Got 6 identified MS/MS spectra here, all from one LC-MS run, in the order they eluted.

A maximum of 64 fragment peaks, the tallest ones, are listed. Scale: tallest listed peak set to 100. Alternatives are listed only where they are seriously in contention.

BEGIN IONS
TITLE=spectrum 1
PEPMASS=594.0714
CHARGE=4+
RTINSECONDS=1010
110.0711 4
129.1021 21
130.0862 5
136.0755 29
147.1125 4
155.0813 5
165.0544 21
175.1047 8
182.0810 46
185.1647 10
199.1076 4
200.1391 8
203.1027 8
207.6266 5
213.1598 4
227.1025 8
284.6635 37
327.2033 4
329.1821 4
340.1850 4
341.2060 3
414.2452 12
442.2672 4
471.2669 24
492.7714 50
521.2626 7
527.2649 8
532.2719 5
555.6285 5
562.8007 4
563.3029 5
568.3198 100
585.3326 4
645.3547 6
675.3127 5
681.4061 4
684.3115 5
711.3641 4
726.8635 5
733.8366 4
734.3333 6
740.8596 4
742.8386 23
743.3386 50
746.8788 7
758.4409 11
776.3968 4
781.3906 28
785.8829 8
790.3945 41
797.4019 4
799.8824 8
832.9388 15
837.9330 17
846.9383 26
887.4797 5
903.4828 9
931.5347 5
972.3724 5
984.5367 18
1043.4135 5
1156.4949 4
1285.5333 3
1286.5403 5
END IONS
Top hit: LVNAGKTDEARHEASILPGPAAR
Confidence: 90%
Intensity explained: 43%
Order not fixed by the main ion series: L1-V2, A4-E13, P20-R23
Fragment assignments:
- 414.2452: y4
- 207.6266: y4^2+
- 471.2669: y5 +G
- 568.3198: y6 +P
- 284.6635: y6^2+
- 681.4061: y7 +L
- 341.2060: y7^2+
- 213.1598: b2 +LV
- 327.2033: b3 +N
- 711.3641: b13^2+
- 746.8788: b14^2+ +A
- 790.3945: b15^2+ +S
- 527.2649: b15^3+
- 846.9383: b16^2+ +I
- 903.4828: b17^2+ +L
- 781.3906: b15-H2O^2+
- 837.9330: b16-H2O^2+
- 185.1647: a2
- 155.0813: int PG
- 110.0711: imm H

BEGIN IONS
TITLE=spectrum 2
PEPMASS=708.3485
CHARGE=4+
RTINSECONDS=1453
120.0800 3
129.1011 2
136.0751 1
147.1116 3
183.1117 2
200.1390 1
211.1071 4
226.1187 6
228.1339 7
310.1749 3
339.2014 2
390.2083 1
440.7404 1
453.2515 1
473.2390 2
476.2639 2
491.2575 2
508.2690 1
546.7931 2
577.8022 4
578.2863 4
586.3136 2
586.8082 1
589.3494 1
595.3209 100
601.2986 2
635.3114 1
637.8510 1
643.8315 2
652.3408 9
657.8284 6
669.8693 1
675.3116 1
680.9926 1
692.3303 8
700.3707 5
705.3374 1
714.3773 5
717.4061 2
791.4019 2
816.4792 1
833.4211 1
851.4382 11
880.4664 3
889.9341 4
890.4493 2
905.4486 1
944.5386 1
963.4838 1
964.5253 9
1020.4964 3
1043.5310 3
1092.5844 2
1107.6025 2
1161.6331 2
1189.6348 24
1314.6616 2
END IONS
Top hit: TDEGYKHASKYLTVAGGFNVNSTSQR
Confidence: 90%
Intensity explained: 12%
Order not fixed by the main ion series: T1-G17, S24-R26
Fragment assignments:
- 390.2083: y3 +SQR
- 491.2575: y4 +T
- 578.2863: y5 +S
- 692.3303: y6 +N
- 791.4019: y7 +V
- 905.4486: y8 +N
- 889.9341: b17^2+
- 963.4838: b18^2+ +F
- 1020.4964: b19^2+ +N
- 473.2390: y4-H2O
- 675.3116: y6-NH3
- 120.0800: imm F
- 136.0751: imm Y
Another precursor seems to contribute: LNPQIHLQYYK (2+, m/z 708.89): y1 147.1116, b2 228.1339, y2 310.1749, y4 601.2986, y5 714.3773, y6 851.4382, y7 964.5253, y8 1092.5844, b9 1107.6025, y9 1189.6348

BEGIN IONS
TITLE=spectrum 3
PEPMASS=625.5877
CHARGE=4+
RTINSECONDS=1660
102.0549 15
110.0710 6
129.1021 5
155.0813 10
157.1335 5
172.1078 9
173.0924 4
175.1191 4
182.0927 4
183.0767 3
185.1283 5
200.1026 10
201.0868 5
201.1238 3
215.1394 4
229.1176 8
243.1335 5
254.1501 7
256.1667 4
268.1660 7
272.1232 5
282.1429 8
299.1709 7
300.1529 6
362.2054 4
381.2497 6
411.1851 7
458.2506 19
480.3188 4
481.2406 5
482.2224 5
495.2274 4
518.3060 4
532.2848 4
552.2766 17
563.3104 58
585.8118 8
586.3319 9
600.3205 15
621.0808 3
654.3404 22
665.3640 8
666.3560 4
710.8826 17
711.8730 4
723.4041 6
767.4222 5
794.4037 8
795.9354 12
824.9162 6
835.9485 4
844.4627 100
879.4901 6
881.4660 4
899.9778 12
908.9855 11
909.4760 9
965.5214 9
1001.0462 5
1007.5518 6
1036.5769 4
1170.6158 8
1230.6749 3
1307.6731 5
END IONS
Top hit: QAVEAALEPGILHYQGVHKPWR
Confidence: 99%
Intensity explained: 86%
Order not fixed by the main ion series: Q1-A2, E4-A5, G16-V17, H18-K19, P20-W21
Fragment assignments:
- 175.1191: y1 +R
- 458.2506: y3 +PW
- 723.4041: y5 +HK
- 362.2054: y5^2+
- 879.4901: y7 +GV
- 1007.5518: y8 +Q
- 1170.6158: y9 +Y
- 585.8118: y9^2+
- 1307.6731: y10 +H
- 654.3404: y10^2+
- 710.8826: y11^2+ +L
- 767.4222: y12^2+ +I
- 795.9354: y13^2+ +G
- 844.4627: y14^2+ +P
- 563.3104: y14^3+
- 908.9855: y15^2+ +E
- 965.5214: y16^2+ +L
- 1001.0462: y17^2+ +A
- 200.1026: b2 +QA
- 299.1709: b3 +V
- 665.3640: b13^2+
- 835.9485: y14-NH3^2+
- 899.9778: y15-H2O^2+
- 182.0927: b2-H2O
- 183.0767: b2-NH3
- 282.1429: b3-NH3
- 411.1851: b4-NH3
- 481.2406: b5-H2O
- 482.2224: b5-NH3
- 552.2766: b6-H2O
- 794.4037: b8-H2O
- 172.1078: a2
- 621.0808: p-H2O^4+
- 155.0813: int PG
- 157.1335: int AL-CO
- 173.0924: int EA-CO
- 185.1283: int AL
- 201.0868: int EA
- 201.1238: int VE-CO
- 215.1394: int LE-CO
- 229.1176: int VE
- 243.1335: int LE
- 256.1667: int AAL
- 268.1660: int PGI
- 272.1232: int EAA
- 300.1529: int AVE
- 381.2497: int PGIL
- 518.3060: int PGILH
- 102.0549: imm E
- 110.0710: imm H

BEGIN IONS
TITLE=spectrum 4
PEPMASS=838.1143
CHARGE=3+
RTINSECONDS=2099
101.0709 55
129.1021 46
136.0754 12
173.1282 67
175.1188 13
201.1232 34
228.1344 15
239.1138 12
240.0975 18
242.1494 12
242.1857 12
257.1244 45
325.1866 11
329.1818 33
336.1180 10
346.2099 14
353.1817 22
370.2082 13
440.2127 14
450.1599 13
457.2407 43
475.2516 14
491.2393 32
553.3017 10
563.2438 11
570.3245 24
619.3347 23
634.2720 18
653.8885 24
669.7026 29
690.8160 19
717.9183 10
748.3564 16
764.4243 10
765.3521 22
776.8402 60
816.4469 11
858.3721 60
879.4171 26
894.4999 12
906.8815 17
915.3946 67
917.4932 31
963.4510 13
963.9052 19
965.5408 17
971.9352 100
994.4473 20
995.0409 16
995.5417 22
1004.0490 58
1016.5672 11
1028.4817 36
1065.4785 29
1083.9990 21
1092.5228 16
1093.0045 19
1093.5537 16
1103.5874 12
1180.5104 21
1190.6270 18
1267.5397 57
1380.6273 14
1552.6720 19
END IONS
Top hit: LEDGRPLLAQGTASSVTDLLAQEK
Confidence: 90%
Intensity explained: 18%
Order not fixed by the main ion series: L1-L8, Q10-A13, D18-L20, A21-K24
Fragment assignments:
- 475.2516: y4
- 816.4469: y7 +DLL
- 917.4932: y8 +T
- 1016.5672: y9 +V
- 1103.5874: y10 +S
- 1190.6270: y11 +S
- 894.4999: b8
- 965.5408: b9 +A
- 129.1021: y1-H2O
- 457.2407: y4-H2O
- 570.3245: y5-H2O
- 101.0709: imm Q
Another precursor seems to contribute: SLQQILNYGDISDADMEKGQMR (3+, m/z 838.06): y1 175.1188, b2 201.1232, b3 329.1818, y4 491.2393, y5 619.3347, y7 879.4171, y8 994.4473, y9 1065.4785, y10 1180.5104, y11 1267.5397, y12 1380.6273, y14 1552.6720

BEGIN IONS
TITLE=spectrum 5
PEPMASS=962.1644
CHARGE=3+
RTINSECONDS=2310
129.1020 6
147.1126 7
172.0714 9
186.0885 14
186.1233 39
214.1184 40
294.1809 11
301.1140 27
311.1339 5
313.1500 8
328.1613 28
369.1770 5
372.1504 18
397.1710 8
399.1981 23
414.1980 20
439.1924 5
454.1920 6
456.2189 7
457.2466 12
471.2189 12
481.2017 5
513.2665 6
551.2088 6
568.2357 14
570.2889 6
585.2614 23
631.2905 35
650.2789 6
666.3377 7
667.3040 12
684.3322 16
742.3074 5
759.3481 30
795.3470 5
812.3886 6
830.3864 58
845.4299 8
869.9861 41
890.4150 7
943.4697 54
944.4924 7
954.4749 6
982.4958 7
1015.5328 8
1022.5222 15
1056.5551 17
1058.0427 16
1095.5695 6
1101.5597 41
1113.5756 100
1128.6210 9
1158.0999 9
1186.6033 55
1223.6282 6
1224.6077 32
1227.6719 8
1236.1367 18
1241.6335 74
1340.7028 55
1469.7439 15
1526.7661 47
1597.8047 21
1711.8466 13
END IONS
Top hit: GNELVGLSASCDPSAQKVLAVTHTMISR
Confidence: 99%
Intensity explained: 25%
Order not fixed by the main ion series: G1-N2, S10-D12, P13-K17, T22-R28
Fragment assignments:
- 845.4299: y7
- 944.4924: y8 +V
- 1015.5328: y9 +A
- 1128.6210: y10 +L
- 1227.6719: y11 +V
- 869.9861: y16^2+
- 1022.5222: y19^2+ +SCD
- 1058.0427: y20^2+ +A
- 1101.5597: y21^2+ +S
- 1158.0999: y22^2+ +L
- 1186.6033: y23^2+ +G
- 1236.1367: y24^2+ +V
- 172.0714: b2 +GN
- 301.1140: b3 +E
- 414.1980: b4 +L
- 513.2665: b5 +V
- 570.2889: b6 +G
- 397.1710: b4-NH3
- 666.3377: b7-NH3

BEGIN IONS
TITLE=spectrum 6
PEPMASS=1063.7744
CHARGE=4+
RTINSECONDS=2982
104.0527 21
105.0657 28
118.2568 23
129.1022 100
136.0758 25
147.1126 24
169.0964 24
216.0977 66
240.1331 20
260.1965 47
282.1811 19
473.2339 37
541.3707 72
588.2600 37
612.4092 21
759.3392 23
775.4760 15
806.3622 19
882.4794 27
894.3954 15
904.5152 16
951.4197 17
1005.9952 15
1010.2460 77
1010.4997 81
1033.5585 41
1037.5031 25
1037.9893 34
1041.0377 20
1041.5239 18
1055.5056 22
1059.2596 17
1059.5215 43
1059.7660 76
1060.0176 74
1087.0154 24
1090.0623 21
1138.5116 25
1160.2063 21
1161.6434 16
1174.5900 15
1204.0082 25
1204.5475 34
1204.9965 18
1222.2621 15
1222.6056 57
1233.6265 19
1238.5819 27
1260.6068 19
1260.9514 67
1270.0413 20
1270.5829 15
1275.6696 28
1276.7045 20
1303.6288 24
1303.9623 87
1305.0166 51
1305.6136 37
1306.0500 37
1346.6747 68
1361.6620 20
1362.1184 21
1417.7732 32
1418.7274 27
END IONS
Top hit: SQKEDGSIFNRGMSSYNTAVCMMALLAANKEEYAPAILK
Confidence: 99%
Intensity explained: 60%
Order not fixed by the main ion series: S1-Q2, G6-Y16, T18-A19, M23-L26, P35-I37
Fragment assignments:
- 147.1126: y1 +K
- 260.1965: y2 +L
- 541.3707: y5 +PAI
- 612.4092: y6 +A
- 775.4760: y7 +Y
- 904.5152: y8 +E
- 1033.5585: y9 +E
- 1161.6434: y10 +K
- 1275.6696: y11 +N
- 1417.7732: y13 +AA
- 1090.0623: y20^2+
- 1222.2621: y34^3+
- 1260.6068: y35^3+ +D
- 1303.6288: y36^3+ +E
- 216.0977: b2 +SQ
- 473.2339: b4 +KE
- 588.2600: b5 +D
- 894.3954: b16^2+
- 951.4197: b17^2+ +N
- 1087.0154: b20^2+ +TAV
- 1138.5116: b21^2+ +C
- 759.3392: b21^3+
- 1204.0082: b22^2+ +M
- 129.1022: y1-H2O
- 1059.2596: p-H2O^4+
- 1059.5215: p-NH3^4+
- 240.1331: int APA
- 282.1811: int PAI
- 104.0527: imm M
- 136.0758: imm Y
- 1059.7660: p-NH3^4+ iso1
- 1060.0176: p-NH3^4+ iso2
- 1222.6056: y34^3+ iso1
- 1260.9514: y35^3+ iso1
- 1303.9623: y36^3+ iso1

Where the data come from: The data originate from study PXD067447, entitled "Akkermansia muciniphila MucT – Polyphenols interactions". The specimen is from Akkermansia muciniphila ATCC BAA-835. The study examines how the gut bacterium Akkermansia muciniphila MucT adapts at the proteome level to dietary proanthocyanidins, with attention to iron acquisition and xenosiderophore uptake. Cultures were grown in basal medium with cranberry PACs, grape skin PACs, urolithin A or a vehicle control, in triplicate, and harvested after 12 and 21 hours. Experimental condition: strain: MucT (ATCC BAA-835); material: cells; medium: basal medium; treatment: vehicle control; time: 21 h. Digestion: trypsin. MS instrument: Orbitrap Exploris 480 | fragmentation: HCD.